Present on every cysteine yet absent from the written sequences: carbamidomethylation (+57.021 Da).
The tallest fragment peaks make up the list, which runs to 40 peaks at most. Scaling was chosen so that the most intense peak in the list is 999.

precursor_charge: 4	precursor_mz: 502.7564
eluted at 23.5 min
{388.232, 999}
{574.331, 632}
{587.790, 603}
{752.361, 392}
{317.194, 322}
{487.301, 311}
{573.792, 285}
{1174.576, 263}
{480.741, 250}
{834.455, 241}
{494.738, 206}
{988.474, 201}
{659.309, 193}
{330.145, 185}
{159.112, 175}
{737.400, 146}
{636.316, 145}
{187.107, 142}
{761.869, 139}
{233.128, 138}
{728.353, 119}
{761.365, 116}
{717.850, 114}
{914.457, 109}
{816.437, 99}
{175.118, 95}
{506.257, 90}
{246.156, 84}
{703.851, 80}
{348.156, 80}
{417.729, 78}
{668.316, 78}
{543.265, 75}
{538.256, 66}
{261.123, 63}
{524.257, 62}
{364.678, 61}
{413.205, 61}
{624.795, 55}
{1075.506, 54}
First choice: VSPQLHHDPYPYSVAAAR
Chance of being right: 99%
PTMs: none | Protein's organism: Ferrimicrobium acidiphilum | Measured neutral mass: 2006.996 Da | Cleavage: one end was not made by the enzyme | Order taken from the database: V1-S2, P3-D8
Peak annotations: {"a2": 159.11, "y1": 175.12, "b2": 187.11, "int(PY-CO)": 233.13, "y2": 246.16, "int(PY)": 261.12, "y3": 317.19, "int(PYS-H2O)": 330.15, "int(PYS)": 348.16, "y4": 388.23, "y8++": 417.73, "y5": 487.30, "b9++": 506.26, "y6": 574.33, "b10++": 587.79, "b11++": 636.32, "b12++": 717.85, "int(PQLHHD)": 728.35, "y7": 737.40, "b13-H2O++": 752.36, "b13++": 761.37, "b13++ 13C": 761.87, "y8-H2O": 816.44, "y8": 834.46, "b8": 914.46, "b10": 1174.58}

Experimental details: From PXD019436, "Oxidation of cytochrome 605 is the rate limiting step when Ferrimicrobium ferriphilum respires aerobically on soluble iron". Sample from Ferrimicrobium acidiphilum DSM 19497. Sample conditions: run type: fraction series; strain: DSM 19497; material: cells; fraction: basic reverse phase fraction 09. Digestion was done with trypsin. Mass spectrometer Orbitrap Fusion, fragmentation HCD.